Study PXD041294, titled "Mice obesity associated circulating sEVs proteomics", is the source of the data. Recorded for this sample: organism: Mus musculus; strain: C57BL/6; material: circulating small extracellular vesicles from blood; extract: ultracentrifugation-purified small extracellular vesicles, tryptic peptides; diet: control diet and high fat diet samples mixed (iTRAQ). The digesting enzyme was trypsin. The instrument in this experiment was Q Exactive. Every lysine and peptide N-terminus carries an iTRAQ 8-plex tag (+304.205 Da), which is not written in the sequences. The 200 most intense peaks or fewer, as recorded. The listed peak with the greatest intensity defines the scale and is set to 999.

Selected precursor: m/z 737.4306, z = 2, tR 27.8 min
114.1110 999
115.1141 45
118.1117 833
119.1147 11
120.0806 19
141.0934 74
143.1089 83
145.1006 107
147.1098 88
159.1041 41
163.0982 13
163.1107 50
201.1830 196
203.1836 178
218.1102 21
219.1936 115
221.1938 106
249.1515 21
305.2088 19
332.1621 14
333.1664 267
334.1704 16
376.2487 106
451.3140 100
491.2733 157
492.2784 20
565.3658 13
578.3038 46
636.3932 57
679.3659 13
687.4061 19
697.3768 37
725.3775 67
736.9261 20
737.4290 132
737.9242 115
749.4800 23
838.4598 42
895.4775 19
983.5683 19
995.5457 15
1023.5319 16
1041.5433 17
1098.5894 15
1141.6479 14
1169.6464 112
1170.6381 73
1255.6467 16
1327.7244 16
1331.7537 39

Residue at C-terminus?
It is lysine (K).

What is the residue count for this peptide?
It contains 8 residues.

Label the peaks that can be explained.
451.3140 -> y1, 636.3932 -> y3, 749.4800 -> y4, 983.5683 -> y6, 1098.5894 -> y7, 376.2487 -> b1, 491.2733 -> b2, 578.3038 -> b3, 725.3775 -> b4, 838.4598 -> b5, 895.4775 -> b6, 1023.5319 -> b7, 697.3768 -> a4, 995.5457 -> a7, 737.4290 -> p(2+), 305.2088 -> tag ion, 114.1110 -> tag reporter, 115.1141 -> tag reporter, 118.1117 -> tag reporter, 119.1147 -> tag reporter, 492.2784 -> b2 13C, 737.9242 -> p(2+) 13C

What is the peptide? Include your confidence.
AN[Deamidated]SFLGQK
Confidence: 0.99

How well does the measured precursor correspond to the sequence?
The theoretical m/z is 737.4297, which gives an error of +1.2 ppm.